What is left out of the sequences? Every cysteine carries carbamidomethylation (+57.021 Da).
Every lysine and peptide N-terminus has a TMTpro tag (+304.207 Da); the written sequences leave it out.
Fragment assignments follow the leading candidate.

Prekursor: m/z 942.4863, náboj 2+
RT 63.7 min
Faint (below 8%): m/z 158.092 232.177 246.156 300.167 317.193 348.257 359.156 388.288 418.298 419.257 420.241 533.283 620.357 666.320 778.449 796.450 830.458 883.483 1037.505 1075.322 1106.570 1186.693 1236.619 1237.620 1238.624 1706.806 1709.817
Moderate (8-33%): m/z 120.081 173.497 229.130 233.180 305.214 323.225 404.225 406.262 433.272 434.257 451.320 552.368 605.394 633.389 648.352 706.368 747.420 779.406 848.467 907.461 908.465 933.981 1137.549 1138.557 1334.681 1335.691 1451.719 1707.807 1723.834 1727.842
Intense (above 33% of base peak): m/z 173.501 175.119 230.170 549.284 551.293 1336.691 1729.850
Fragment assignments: 175.119 [y1 +R], 246.156 [y2 +A], 317.193 [y3 +A], 404.225 [y4 +S], 551.293 [y5 +F], 666.320 [y6 +D], 779.406 [y7 +I], 907.461 [y8 +Q], 1137.549 [y10 +TE], 1236.619 [y11 +V], 1335.691 [y12 +V], 434.257 [b1 +E], 549.284 [b2 +D], 648.352 [b3 +V], 747.420 [b4 +V], 848.467 [b5 +T], 158.092 [y1-NH3], 229.130 [y2-NH3], 300.167 [y3-NH3], 533.283 [y5-H2O], 830.458 [b5-H2O], 406.262 [a1], 620.357 [a3], 933.981 [precursor-NH3(2+)], 359.156 [internal-TEQ], 120.081 [imm(F)], 305.214 [intact tag], 1138.557 [y10 13C], 1237.620 [y11 13C], 1238.624 [y11 13C2]
What it could be:
1. EDVVTEQIDFSAAR | 99%
PTMs: only the fixed ones; Chemical formula: C75[13C]7H131N19[15N]2O29; Share of listed intensity explained: 52%; Backbone bonds with an ion: 13 of 13; Neutral mass: 1882.958 Da

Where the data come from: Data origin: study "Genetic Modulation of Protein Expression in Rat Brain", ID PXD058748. The sample material stems from Rattus norvegicus. Sample conditions: material: whole brain. Proteins were subjected to digestion with trypsin. Note that the data were acquired on Orbitrap Fusion with HCD fragmentation.